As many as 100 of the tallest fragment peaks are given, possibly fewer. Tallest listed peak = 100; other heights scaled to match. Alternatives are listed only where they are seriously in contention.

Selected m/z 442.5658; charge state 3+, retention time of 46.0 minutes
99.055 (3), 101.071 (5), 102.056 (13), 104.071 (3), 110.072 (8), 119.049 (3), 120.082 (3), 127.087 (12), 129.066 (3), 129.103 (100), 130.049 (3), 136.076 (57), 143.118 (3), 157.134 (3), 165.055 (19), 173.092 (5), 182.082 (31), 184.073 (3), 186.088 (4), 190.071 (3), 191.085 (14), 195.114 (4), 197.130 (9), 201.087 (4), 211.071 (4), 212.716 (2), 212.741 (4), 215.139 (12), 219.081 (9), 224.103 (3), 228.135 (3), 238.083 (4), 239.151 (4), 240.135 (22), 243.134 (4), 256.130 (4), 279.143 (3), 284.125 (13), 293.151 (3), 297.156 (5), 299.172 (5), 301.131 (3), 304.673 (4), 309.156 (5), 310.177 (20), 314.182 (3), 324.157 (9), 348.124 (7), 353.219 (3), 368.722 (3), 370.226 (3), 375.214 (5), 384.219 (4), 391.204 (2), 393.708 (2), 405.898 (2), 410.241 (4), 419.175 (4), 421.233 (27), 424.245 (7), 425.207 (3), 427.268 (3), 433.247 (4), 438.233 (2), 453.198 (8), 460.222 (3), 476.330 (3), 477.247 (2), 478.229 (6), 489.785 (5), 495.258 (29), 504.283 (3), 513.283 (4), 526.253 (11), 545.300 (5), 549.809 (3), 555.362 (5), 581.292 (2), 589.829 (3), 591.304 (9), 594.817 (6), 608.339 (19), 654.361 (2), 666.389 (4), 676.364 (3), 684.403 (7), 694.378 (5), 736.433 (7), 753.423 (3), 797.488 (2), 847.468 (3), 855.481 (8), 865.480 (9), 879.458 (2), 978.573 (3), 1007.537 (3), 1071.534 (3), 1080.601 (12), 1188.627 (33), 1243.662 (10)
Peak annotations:
- y1 +Y, 182.082
- y2 +K, 310.177
- y3 +Q, 438.233
- y4 +G, 495.258
- y5 +L, 608.339
- y5(2+), 304.673
- y6 +K, 736.433
- y6(2+), 368.722
- y7 +E, 865.480
- y7(2+), 433.247
- y8 +I, 978.573
- y8(2+), 489.785
- y10(2+) +AE, 589.829
- b2 +M[Oxidation]A, 219.081
- b3 +E, 348.124
- y2-17, 293.151
- y4-18, 477.247
- y4-17, 478.229
- y7-18, 847.468
- y7-18(2+), 424.245
- y9-18(2+), 545.300
- b3-64, 284.125
- b5-64, 526.253
- b10-64, 1080.601
- a2, 191.085
- prec-64(3+), 421.233
- int(LGQ), 299.172
- int(GQK), 314.182
- int(KLGQ), 427.268
- immonium Q, 101.071
- immonium E, 102.056
- immonium Y, 136.076
Rank 1: M[Oxidation]AEIEKLGQKY, probability 0.99
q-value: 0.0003 | Protein: rRNA-processing protein FCF1 homolog (FCF1, Q9Y324) | Protein's organism: Homo sapiens | Observed mass: 1324.676 Da

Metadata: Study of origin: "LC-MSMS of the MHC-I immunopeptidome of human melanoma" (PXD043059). Sample source (organism): Homo sapiens. Experimental condition: extract: MHC class I immunoprecipitated peptides. No protease was added before measurement. Mass spectrometer: orbitrap.